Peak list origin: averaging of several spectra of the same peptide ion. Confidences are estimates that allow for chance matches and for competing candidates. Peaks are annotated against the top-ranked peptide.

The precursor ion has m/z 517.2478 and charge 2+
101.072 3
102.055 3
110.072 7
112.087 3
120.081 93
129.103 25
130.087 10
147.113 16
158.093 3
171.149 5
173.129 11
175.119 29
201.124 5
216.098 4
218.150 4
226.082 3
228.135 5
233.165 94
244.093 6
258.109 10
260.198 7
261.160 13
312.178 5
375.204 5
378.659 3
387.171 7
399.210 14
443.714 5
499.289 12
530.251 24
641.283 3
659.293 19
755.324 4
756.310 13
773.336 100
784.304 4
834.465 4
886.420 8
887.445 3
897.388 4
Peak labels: 175.119 y1 | 312.178 y2 | 399.210 y3 | 530.251 y4 | 659.293 y5 | 773.336 y6 | 387.171 y6^2 | 886.420 y7 | 443.714 y7^2 | 261.160 b2 | 375.204 b3 | 158.093 y1-NH3 | 641.283 y5-H2O | 755.324 y6-H2O | 756.310 y6-NH3 | 378.659 y6-NH3^2 | 233.165 a2 | 216.098 internal NE-CO | 226.082 internal NE-H2O | 228.135 internal IN | 244.093 internal NE | 102.055 imm. E | 110.072 imm. H | 112.087 imm. R-NH3 | 120.081 imm. F
Potential peptides: {"FINEMSHR": "99%"}
Theoretical neutral mass: 1032.4811 Da
Backbone bonds with an ion: 7 of 7

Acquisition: The sample was sourced from Escherichia coli. Fragmentation was carried out by HCD.